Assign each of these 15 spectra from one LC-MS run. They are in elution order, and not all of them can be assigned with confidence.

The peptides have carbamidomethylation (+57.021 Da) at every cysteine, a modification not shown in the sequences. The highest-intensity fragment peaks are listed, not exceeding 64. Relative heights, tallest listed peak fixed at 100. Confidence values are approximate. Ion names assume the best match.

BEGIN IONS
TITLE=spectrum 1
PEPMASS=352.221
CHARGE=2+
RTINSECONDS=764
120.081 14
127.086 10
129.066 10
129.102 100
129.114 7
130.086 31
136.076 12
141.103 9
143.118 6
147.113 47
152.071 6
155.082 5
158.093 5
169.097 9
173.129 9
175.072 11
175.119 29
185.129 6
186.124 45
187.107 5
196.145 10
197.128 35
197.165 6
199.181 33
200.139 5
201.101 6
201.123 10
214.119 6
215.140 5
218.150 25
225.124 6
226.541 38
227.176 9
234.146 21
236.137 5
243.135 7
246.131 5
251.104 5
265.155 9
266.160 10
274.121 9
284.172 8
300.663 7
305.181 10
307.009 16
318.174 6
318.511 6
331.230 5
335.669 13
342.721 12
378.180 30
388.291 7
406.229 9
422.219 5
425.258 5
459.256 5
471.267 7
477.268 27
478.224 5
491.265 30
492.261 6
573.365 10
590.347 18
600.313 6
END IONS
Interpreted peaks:
m/z 147.11: y1 +K
m/z 234.15: y2 +S
m/z 305.18: y3 +A
m/z 406.23: y4 +T
m/z 477.27: y5 +A
m/z 590.35: y6 +L
m/z 227.18: b2 +IL
m/z 129.10: y1-H2O
m/z 130.09: y1-NH3
m/z 459.26: y5-H2O
m/z 199.18: a2
Leading candidate: ILATASK
ID confidence: fair, 80%
Also possible: IIATASK (speculative, 15%)

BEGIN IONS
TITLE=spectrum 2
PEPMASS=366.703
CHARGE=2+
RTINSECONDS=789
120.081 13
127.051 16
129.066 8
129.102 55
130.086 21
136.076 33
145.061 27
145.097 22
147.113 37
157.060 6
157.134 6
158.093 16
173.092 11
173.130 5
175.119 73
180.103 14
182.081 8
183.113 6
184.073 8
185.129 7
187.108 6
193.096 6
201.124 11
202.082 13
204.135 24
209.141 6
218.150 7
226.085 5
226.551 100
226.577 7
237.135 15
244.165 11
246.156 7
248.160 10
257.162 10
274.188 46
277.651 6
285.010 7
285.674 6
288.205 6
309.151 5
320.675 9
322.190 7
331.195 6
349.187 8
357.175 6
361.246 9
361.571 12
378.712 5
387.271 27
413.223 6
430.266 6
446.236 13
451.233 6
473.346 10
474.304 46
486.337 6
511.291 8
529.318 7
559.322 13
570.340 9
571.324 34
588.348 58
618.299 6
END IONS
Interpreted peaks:
m/z 175.12: y1 +R
m/z 274.19: y2 +V
m/z 387.27: y3 +L
m/z 474.30: y4 +S
m/z 588.35: y5 +N
m/z 145.06: b2 +GS
m/z 158.09: y1-NH3
m/z 257.16: y2-NH3
m/z 570.34: y5-H2O
m/z 571.32: y5-NH3
m/z 285.67: y5-H2O^2
m/z 127.05: b2-H2O
Leading candidate: GSNSLVR
ID confidence: good, 85%
Also possible: another sequence or form (speculative, 15%)
Elemental formula: C29H53N11O11; Share of listed intensity explained: 36%

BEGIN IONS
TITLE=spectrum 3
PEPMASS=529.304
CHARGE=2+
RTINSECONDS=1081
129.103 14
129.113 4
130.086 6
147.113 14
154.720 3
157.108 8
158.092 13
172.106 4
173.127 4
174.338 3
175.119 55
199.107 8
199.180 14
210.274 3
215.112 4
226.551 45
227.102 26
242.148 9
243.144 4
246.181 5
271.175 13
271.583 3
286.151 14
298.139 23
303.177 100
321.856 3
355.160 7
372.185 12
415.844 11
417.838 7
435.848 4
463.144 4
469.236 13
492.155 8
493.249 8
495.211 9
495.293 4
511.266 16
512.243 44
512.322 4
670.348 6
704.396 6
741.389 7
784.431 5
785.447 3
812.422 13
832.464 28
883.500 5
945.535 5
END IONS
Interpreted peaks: none made
Leading candidate: unknown

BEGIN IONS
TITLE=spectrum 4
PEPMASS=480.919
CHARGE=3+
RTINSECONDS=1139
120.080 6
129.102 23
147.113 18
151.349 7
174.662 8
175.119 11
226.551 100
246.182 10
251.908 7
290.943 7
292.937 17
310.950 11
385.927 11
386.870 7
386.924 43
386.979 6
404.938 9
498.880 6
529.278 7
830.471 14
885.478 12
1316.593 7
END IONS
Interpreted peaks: none made
Leading candidate: unidentified

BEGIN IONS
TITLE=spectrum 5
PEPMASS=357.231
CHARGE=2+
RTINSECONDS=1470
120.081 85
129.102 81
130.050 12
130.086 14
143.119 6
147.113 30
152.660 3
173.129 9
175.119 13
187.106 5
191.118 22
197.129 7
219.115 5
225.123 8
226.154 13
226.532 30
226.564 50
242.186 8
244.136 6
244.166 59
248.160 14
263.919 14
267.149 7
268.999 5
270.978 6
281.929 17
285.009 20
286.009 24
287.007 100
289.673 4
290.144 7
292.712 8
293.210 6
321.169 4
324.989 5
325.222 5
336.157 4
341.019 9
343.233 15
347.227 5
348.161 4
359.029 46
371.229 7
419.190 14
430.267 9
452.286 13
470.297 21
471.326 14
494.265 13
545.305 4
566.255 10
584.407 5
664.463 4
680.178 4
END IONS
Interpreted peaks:
m/z 147.11: y1 +K
m/z 244.17: y2 +P
m/z 343.23: y3 +V
m/z 187.11: b2 +VS
m/z 371.23: b4 +AL
m/z 470.30: b5 +V
m/z 129.10: y1-H2O
m/z 130.09: y1-NH3
m/z 226.15: y2-H2O
m/z 325.22: y3-H2O
m/z 452.29: b5-H2O
Leading candidate: VSALVPK
ID confidence: tentative, 45%
Also possible: another sequence or form (tentative, 55%)

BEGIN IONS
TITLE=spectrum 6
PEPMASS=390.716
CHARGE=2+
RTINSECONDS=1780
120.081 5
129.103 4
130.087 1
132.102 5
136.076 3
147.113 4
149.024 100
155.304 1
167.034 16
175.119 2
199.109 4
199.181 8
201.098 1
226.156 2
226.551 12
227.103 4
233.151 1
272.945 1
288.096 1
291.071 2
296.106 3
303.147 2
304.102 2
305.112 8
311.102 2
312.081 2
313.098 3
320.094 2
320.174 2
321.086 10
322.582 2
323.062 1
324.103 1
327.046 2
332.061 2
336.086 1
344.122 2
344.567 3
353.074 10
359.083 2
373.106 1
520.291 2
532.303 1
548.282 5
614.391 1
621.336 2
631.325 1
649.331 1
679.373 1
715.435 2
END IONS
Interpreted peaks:
m/z 147.11: y1 +K
m/z 532.30: y5
m/z 679.37: y6 +F
m/z 129.10: y1-H2O
m/z 130.09: y1-NH3
m/z 120.08: imm(F)
Leading candidate: TFANSIK
ID confidence: tentative, 50%
Also possible: another sequence or form (tentative, 50%)

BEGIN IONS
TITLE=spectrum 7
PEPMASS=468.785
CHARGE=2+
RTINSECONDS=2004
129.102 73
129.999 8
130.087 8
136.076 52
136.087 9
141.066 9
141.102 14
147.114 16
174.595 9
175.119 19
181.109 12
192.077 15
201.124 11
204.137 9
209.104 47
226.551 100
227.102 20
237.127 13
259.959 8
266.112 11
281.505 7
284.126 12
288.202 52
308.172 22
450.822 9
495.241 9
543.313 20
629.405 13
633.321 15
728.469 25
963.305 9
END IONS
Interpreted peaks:
m/z 175.12: y1 +R
m/z 288.20: y2 +I
m/z 629.41: y5 +LID
m/z 728.47: y6 +V
m/z 209.10: b2 +AH
m/z 308.17: b3 +V
m/z 181.11: a2
Leading candidate: AHVLIDIR
ID confidence: fair, 65%
Also possible: another sequence or form (speculative, 35%)

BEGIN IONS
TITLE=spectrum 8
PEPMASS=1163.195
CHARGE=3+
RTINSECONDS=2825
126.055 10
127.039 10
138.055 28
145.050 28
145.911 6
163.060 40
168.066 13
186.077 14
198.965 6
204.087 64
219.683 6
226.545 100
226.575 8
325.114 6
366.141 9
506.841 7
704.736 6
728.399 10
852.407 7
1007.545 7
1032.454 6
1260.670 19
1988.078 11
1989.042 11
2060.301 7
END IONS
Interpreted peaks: none made
Leading candidate: no confident match

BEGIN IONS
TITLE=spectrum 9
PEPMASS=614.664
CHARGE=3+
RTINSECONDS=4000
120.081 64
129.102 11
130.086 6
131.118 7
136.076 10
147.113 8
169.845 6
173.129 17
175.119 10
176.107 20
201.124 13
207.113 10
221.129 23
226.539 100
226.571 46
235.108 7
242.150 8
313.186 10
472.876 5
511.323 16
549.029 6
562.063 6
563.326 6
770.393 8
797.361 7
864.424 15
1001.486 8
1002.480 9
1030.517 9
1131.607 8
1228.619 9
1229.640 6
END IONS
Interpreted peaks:
m/z 175.12: y1 +R
m/z 1030.52: y8
m/z 1228.62: y10 +PT
m/z 242.15: b2 +LQ
m/z 313.19: b3 +A
m/z 120.08: imm(F)
Leading candidate: LQAITSPTSEFIHELR
ID confidence: tentative, 50%
Also possible: another sequence or form (tentative, 50%)

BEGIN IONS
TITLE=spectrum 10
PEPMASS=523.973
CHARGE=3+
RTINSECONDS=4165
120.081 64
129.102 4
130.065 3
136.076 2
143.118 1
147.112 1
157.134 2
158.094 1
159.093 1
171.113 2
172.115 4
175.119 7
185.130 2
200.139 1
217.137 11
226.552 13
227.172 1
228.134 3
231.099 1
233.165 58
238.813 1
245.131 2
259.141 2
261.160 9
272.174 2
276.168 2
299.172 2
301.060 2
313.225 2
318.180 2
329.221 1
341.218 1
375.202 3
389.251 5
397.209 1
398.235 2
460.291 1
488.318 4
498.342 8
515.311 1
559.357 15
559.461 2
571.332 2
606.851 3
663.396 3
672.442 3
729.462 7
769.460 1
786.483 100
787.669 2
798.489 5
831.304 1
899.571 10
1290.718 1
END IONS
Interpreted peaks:
m/z 175.12: y1 +R
m/z 498.34: y4 +PLL
m/z 798.49: y7 +GKD
m/z 571.33: y10^2 +TEL
m/z 606.85: y11^2 +A
m/z 663.40: y12^2 +L
m/z 245.13: b2 +MI
m/z 158.09: y1-NH3
m/z 217.14: a2
Leading candidate: MILATELGKDPLLR
ID confidence: fair, 65%
Also possible: MIIATELGKDPLLR (speculative, 20%)
Likely interfering peptide: FLGGIAVITR/2 at m/z 523.82, with b2 261.16, y2 276.17, b3 318.18, b4 375.20, y3 389.25, y4 488.32, y5 559.36, y6 672.44, y7 729.46, y8 786.48, y9 899.57

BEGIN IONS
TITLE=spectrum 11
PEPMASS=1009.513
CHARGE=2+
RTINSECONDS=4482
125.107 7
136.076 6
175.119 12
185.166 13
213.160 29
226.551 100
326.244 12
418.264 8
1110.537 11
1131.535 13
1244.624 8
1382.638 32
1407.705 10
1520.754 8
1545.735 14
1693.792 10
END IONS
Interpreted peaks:
m/z 175.12: y1 +R
m/z 1110.54: y10
m/z 1382.64: y13 +GSQ
m/z 1545.74: y14 +Y
m/z 213.16: b2 +IV
m/z 326.24: b3 +I
m/z 185.17: a2
m/z 136.08: imm(Y)
Leading candidate: IVIFYGSQTGTAEEYAIR
ID confidence: good, 90%
Elemental formula: C92H140N22O29; Share of listed intensity explained: 44%

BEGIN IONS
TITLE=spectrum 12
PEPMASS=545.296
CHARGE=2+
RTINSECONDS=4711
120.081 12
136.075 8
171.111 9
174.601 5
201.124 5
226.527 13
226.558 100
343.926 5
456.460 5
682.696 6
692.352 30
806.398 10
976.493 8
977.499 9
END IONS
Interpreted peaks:
m/z 692.35: y5
m/z 806.40: y6 +N
m/z 976.49: y8 +GL
m/z 171.11: b2 +IG
m/z 120.08: imm(F)
m/z 977.50: y8 iso1
Leading candidate: IGLNPSRWF
ID confidence: good, 95%
Elemental formula: C52H76N14O12; Share of listed intensity explained: 34%

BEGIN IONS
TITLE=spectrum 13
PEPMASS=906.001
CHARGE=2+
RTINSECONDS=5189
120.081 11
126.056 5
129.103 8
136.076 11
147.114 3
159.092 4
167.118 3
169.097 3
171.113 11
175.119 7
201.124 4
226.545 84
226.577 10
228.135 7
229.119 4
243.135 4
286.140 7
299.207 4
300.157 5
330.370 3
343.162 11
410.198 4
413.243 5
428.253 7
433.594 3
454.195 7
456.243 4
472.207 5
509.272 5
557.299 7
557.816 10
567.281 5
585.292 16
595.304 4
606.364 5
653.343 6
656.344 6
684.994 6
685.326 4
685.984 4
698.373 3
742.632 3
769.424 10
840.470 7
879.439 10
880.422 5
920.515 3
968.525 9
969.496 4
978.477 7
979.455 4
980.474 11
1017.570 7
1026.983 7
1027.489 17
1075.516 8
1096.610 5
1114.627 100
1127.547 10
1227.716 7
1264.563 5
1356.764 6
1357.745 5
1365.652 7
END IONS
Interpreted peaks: none made
Leading candidate: no reliable match
Several fragments fit a peptide of similar m/z: GDLGIEIPPSQVFLAQK/2 at m/z 906.50, with y1 147.11, b3 286.14, b4 343.16, b5 456.24, b6 585.29, y5 606.36, b7 698.37, y8 920.52, y9 1017.57, y10 1114.63, y11 1227.72

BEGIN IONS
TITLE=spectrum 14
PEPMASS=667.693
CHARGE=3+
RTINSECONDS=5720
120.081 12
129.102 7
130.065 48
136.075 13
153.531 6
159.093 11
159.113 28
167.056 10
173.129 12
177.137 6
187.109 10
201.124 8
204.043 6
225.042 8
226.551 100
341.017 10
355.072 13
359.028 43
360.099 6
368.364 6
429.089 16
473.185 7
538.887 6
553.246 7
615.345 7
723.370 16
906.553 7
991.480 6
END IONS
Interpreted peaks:
m/z 906.55: y8
m/z 615.35: y11^2 +VSH
m/z 187.11: b2 +SV
m/z 159.11: a2
m/z 120.08: imm(F)
Leading candidate: SVDDEIIVSHSVITALFR
ID confidence: tentative, 50%
Also possible: another sequence or form (tentative, 50%)

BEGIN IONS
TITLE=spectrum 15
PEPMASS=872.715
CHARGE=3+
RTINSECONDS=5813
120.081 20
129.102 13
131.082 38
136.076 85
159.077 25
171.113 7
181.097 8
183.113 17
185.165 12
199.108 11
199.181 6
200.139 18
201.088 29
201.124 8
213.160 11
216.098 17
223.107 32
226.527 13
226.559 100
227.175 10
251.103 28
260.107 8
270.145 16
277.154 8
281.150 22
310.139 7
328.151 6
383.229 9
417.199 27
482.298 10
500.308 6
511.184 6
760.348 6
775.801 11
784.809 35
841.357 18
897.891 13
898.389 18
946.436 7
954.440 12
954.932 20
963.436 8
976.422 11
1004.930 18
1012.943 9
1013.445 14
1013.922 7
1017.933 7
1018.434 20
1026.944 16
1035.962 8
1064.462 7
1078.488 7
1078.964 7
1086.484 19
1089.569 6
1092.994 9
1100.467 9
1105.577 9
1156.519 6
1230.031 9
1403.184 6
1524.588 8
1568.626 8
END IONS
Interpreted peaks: none made
Leading candidate: unidentified

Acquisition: The biological source of the sample is Fomitopsis pinicola. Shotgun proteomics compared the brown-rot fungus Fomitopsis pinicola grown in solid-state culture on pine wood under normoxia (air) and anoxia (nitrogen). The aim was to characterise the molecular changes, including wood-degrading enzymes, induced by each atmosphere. The peptides come from proteins digested with trypsin. Instrument: Orbitrap Exploris 480.